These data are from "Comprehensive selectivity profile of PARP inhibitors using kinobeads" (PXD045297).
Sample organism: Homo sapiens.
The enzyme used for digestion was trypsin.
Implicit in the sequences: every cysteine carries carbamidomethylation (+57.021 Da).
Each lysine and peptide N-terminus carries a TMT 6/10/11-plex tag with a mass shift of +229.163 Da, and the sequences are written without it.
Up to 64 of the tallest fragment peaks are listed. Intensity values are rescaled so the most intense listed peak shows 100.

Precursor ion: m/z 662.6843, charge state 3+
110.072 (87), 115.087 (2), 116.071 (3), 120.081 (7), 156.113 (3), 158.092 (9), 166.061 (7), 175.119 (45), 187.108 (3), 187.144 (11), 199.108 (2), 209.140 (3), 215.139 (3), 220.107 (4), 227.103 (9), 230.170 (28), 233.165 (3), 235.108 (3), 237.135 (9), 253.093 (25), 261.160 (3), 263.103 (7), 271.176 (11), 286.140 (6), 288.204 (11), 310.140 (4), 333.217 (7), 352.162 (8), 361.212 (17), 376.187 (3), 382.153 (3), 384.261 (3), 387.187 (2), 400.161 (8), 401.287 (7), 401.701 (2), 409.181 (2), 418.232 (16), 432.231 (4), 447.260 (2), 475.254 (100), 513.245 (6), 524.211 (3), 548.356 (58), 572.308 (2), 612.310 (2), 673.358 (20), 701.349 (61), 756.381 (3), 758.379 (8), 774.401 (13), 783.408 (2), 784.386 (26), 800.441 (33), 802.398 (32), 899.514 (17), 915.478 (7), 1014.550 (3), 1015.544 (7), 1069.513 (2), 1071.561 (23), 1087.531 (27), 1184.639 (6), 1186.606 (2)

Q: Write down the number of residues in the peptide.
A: 16 residues in total.

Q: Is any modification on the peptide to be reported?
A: Negative.

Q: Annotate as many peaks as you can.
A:
110.072 → imm H
120.081 → imm F
158.092 → y1-NH3
175.119 → y1
187.144 → int. TL-CO
199.108 → int. PE-CO
209.140 → int. VH-CO
215.139 → int. TL
227.103 → int. PE
230.170 → intact tag
233.165 → int. FL-CO
235.108 → int. DF-CO
237.135 → int. VH
253.093 → int. HD
261.160 → int. FL
263.103 → int. DF
271.176 → y2-NH3
286.140 → int. LGD
288.204 → y2
333.217 → a1
352.162 → int. DVH
361.212 → b1
376.187 → int. DFL
384.261 → y3-NH3
387.187 → int. TLGD
400.161 → int. HDF
401.287 → y3
409.181 → int. GDVH
418.232 → b2
447.260 → a3
475.254 → b3
513.245 → int. HDFL
548.356 → y4
572.308 → b4
673.358 → a5
701.349 → b5
774.401 → a6
783.408 → y6-NH3
784.386 → b6-H2O
800.441 → y6
802.398 → b6
899.514 → y7
915.478 → b7
1069.513 → b9-H2O
1071.561 → y9
1087.531 → b9
1184.639 → y10
1186.606 → b10

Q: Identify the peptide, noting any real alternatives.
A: MGGPETLGDVHDFLLR
Match probability: 99%
Next best: -

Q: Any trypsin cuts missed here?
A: No missed sites.

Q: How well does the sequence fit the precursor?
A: With a calculated m/z of 662.6821, the error comes to +3.4 ppm.

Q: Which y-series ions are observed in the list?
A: y1, y2, y3, y4, y6, y7, y9 and y10.